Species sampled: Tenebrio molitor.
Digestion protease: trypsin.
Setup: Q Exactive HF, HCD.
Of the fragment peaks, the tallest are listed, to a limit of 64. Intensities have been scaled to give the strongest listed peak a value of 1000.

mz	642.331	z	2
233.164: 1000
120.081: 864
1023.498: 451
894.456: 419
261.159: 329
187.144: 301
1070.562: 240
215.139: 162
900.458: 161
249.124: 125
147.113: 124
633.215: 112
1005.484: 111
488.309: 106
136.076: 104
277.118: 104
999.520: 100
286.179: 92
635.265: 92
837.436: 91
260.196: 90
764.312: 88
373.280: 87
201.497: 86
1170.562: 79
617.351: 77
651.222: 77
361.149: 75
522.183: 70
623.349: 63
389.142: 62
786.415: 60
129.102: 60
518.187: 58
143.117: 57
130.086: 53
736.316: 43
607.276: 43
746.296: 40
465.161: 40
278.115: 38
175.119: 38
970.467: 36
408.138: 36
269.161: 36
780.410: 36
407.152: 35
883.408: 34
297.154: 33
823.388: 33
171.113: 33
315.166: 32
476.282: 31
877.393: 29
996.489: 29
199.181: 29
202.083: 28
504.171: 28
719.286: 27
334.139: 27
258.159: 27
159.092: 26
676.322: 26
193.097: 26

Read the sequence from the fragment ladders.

The 2+ precursor ion, m/z 642.331, has neutral mass 1282.647 Da.

Stepping through the y ions from the C-terminus, beginning from water plus a proton (19.018):
y1 147.113: +128.095 = K
y2 260.196: +113.083 = L/I
y3 373.280: +113.084 = L/I
y4 488.309: +115.029 = D
y5 617.351: +129.042 = E
y6 780.410: +163.059 = Y
y7 837.436: +57.026 = G
y8 894.456: +57.020 = G
y9 1023.498: +129.042 = E
y10 1170.562: +147.064 = F
Difference between MH+ and the last y ion: 113.09 = L/I

With a calculated mass of 1282.645 Da, LFEGGYEDIIK is the matched peptide. Telling L from I takes more than these masses.

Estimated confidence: 0.99
Identified fragments:
ion	m/z
a(2)	233.16
immonium F	120.08
y(9)	1023.50
y(8)	894.46
b(2)	261.16
internal-FE-28	249.12
y(1)	147.11
y(9)-18	1005.48
y(4)	488.31
immonium Y	136.08
internal-FE	277.12
y(7)	837.44
y(2)	260.20
y(3)	373.28
y(10)	1170.56
y(5)	617.35
y(1)-18	129.10
y(1)-17	130.09
internal-GYED	465.16
internal-GGY	278.12
internal-YED	408.14
y(6)	780.41
internal-EGGY	407.15
internal-FEG	334.14
Looks chimeric with: TIAVNYFSTLR/2 at m/z 642.85, with y(1) 175.12, b(2) 215.14, y(4) 476.28, y(5) 623.35, y(6) 786.42, y(7) 900.46, y(8) 999.52, y(9) 1070.56